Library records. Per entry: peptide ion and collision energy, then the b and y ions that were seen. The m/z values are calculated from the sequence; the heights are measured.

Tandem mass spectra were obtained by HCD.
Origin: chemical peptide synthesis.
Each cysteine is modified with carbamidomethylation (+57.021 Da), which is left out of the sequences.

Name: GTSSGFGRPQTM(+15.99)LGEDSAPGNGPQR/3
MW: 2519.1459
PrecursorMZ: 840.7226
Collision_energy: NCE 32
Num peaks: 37
159.076 6 b2
175.119 5 y1
363.188 28 y7²⁺
398.707 1 y8²⁺
400.230 3 y3
457.252 8 y4
537.230 2 b6
538.760 1 b11²⁺
571.295 5 y5
612.277 3 b12²⁺
628.316 12 y6
668.819 2 b13²⁺
697.330 2 b14²⁺
725.369 100 y7
750.353 14 b8
761.851 1 b15²⁺
796.406 16 y8
883.438 24 y9
885.907 1 y17²⁺
963.958 1 y18²⁺
975.464 4 b10
992.469 11 y19²⁺
998.465 19 y10
1066.003 5 y20²⁺
1076.512 3 b11
1094.514 7 y21²⁺
1109.495 1 b23²⁺
1127.508 5 y11
1138.030 4 y22²⁺
1173.524 2 b24²⁺
1181.546 2 y23²⁺
1184.529 18 y12
1223.547 4 b12
1297.613 5 y13
1336.631 2 b13
1393.653 2 b14
1795.792 1 b18

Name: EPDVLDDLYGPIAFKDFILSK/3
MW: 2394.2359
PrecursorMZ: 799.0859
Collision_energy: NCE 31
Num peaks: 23
147.113 25 y1
227.103 41 b2
234.145 47 y2
342.130 100 b3
347.229 37 y3
441.198 42 b4
554.282 20 b5
639.876 31 y11²⁺
668.387 35 y12²⁺
669.309 20 b6
722.408 24 y6
749.919 22 y13²⁺
784.336 36 b7
806.461 12 y14²⁺
850.503 20 y7
921.488 50 y16²⁺
978.030 23 y17²⁺
997.572 26 y8
1027.564 18 y18²⁺
1068.609 36 y9
1278.746 21 y11
1335.767 37 y12
1498.830 21 y13

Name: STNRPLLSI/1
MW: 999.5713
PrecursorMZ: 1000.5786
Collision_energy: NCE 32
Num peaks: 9
303.130 3 b3
332.218 5 y3
459.231 100 b4
542.355 36 y5
669.368 7 b6
698.456 6 y6
782.452 16 b7
812.499 6 y7
869.484 15 b8

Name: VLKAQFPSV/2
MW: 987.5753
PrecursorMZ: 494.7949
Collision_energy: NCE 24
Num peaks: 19
118.086 12 y1
205.118 12 y2
213.160 36 b2
302.171 86 y3
341.255 4 b3
344.213 6 b6²⁺
392.739 18 b7²⁺
412.292 6 b4
436.255 16 b8²⁺
445.261 3 y8²⁺
449.239 43 y4
540.350 31 b5
577.298 3 y5
648.335 6 y6
687.419 78 b6
776.430 100 y7
784.472 2 b7
871.504 20 b8
889.514 27 y8

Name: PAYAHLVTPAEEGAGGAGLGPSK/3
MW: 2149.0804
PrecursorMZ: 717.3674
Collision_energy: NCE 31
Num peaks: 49
147.113 4 y1
169.097 24 b2
234.145 3 y2
270.632 4 b5²⁺
315.184 1 y7²⁺
327.174 13 b6²⁺
331.198 23 y3
332.160 4 b3
372.206 1 y9²⁺
376.708 7 b7²⁺
388.219 55 y4
403.198 4 b4
407.725 2 y10²⁺
427.232 16 b8²⁺
436.235 1 y11²⁺
475.758 15 b9²⁺
500.757 1 y12²⁺
501.303 9 y5
511.277 19 b10²⁺
540.257 26 b5
558.325 30 y6
575.798 27 b11²⁺
629.362 14 y7
640.320 24 b12²⁺
649.323 21 y15²⁺
653.341 35 b6
668.830 24 b13²⁺
686.383 33 y8
699.847 6 y16²⁺
704.349 4 b14²⁺
732.859 3 b15²⁺
743.405 100 y9
752.409 43 b7
761.370 3 b16²⁺
814.442 30 y10
853.457 55 b8
871.463 72 y11
874.452 1 y19²⁺
910.452 1 b20²⁺
950.509 1 b9
1000.506 25 y12
1002.495 1 b22²⁺
1021.547 16 b10
1129.548 11 y13
1200.585 5 y14
1279.632 5 b12
1297.638 6 y15
1336.653 2 b13
1398.686 2 y16

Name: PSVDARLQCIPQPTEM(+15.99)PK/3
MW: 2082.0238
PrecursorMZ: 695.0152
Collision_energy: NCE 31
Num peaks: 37
147.113 4 y1
185.092 27 b2
244.166 21 y2
284.160 5 b3
313.666 2 b6²⁺
359.676 9 y6²⁺
370.208 1 b7²⁺
391.201 11 y3
399.187 12 b4
423.705 1 y7²⁺
434.238 12 b8²⁺
470.225 1 b5
472.231 25 y8²⁺
514.253 100 b9²⁺
520.244 4 y4
528.773 1 y9²⁺
570.795 18 b10²⁺
619.322 5 b11²⁺
621.291 4 y5
626.326 4 b6
718.344 92 y6
739.410 4 b7
782.401 1 b14²⁺
807.411 2 y13²⁺
842.929 10 y14²⁺
846.403 4 y7
867.468 11 b8
900.443 10 y15²⁺
920.440 1 b16²⁺
943.455 74 y8
949.977 13 y16²⁺
993.493 23 y17²⁺
1027.499 17 b9
1056.539 2 y9
1140.583 31 b10
1216.570 1 y10
1365.694 3 b12

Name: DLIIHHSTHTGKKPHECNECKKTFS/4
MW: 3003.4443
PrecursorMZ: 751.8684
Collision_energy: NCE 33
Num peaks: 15
229.118 100 b2
253.118 19 y2
342.202 78 b3
482.261 22 y4
730.346 29 y18³⁺
745.696 40 b19³⁺
768.832 22 y12²⁺
770.387 25 y6
805.043 46 y20³⁺
850.729 82 y21³⁺
888.424 72 y22³⁺
925.438 25 y15²⁺
926.118 37 y23³⁺
975.962 20 y16²⁺
1138.531 23 y19²⁺